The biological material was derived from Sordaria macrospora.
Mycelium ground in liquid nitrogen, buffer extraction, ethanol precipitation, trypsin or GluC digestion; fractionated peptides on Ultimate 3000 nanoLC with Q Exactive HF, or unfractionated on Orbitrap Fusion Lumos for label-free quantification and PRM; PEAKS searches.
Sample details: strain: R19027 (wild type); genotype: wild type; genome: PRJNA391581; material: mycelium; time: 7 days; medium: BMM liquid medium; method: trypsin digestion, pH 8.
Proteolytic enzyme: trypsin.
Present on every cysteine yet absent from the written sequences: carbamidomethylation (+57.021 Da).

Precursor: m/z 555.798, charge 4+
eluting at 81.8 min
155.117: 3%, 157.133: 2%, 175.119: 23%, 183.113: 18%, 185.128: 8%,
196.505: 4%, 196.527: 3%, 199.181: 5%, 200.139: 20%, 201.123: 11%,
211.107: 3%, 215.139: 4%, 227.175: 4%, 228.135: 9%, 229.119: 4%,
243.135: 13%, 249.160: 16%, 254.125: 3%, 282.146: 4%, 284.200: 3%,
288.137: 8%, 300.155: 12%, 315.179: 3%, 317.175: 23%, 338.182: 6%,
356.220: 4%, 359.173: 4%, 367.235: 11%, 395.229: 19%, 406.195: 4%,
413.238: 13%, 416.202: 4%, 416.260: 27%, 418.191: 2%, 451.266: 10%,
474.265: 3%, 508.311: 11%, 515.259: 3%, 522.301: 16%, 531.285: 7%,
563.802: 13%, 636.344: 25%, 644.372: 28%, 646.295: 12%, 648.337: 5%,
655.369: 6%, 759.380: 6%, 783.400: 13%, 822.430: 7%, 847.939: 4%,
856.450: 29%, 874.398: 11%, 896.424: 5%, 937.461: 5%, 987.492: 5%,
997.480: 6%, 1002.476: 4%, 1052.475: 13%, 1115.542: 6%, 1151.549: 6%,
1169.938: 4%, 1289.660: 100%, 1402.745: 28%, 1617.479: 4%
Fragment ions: y1 +R 175.119, y3 +QL 416.260, y4 +D 531.285, y5 +I 644.372, y7 +PD 856.450, y9²⁺ +NR 563.802, y10 +Y 1289.660, y11 +I 1402.745, y12²⁺ +Y 783.400, y13²⁺ +E 847.939, b2 +EV 229.119, b3 +A 300.155, b4 +L 413.238, b6 +LE 655.369, b2-H2O 211.107, b3-H2O 282.146, b4-H2O 395.229, b5-H2O 508.311, a2 201.123, int AL-CO 157.133, int AL 185.128, int LL-CO 199.181, int LE-CO 215.139, int LL 227.175, int LE 243.135, int LLE 356.220, int LEY 406.195
Leading candidate: EVALLEYIYNRPDIDQLR 99%
Mods: none; Elemental formula: C100H158N26O31; Cleavages seen: 13 of 17; From protein: catechol O-methyltransferase (SMACR_03043, A0A8S8ZNT0); Position in protein: 27-44; Order taken from the database: E1-V2, N10-R11, P12-D13, Q16-L17